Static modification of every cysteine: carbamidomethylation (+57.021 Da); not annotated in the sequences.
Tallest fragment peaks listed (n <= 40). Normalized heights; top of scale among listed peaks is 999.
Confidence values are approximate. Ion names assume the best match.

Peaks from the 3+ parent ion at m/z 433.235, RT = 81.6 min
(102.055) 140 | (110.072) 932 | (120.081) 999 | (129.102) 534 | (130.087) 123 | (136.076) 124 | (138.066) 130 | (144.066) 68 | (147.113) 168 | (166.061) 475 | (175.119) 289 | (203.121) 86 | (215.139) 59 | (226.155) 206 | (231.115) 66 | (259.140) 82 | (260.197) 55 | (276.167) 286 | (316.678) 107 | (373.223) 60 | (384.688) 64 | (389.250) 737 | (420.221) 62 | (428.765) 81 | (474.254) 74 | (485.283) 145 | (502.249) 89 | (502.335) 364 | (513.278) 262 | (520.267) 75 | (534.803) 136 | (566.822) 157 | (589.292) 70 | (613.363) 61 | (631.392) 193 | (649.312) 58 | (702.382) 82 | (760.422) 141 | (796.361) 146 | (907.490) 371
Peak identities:
| m/z | ion |
|---|---|
| 102.055 | imm(E) |
| 110.072 | imm(H) |
| 120.081 | imm(F) |
| 138.066 | a1 |
| 166.061 | b1 |
| 175.119 | y1 |
| 215.139 | LT internal |
| 226.155 | PK internal |
| 259.140 | y2-NH3 |
| 276.167 | y2 |
| 373.223 | PKF internal |
| 389.250 | y3 |
| 502.335 | y4 |
| 520.267 | b4-H2O |
| 566.822 | y9 2+ |
| 613.363 | y5-H2O |
| 649.312 | b5-H2O |
| 760.422 | y6 |
| 796.361 | b6 |
| 907.490 | y7 |
Suggested sequence: [Formyl]-HPKFEEILTR [90%]
Formula: C59H92N16O17; Intensity explained: 69%; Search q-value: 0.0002; Species: Mus musculus; Order taken from the database: P2-K3

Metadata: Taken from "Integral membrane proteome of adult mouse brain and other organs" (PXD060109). Organism: Mus musculus. The sample: genotype: wild type; material: skeletal muscle; extract: integral membrane fraction (carbonate-extracted); time: adult. Enzyme: trypsin.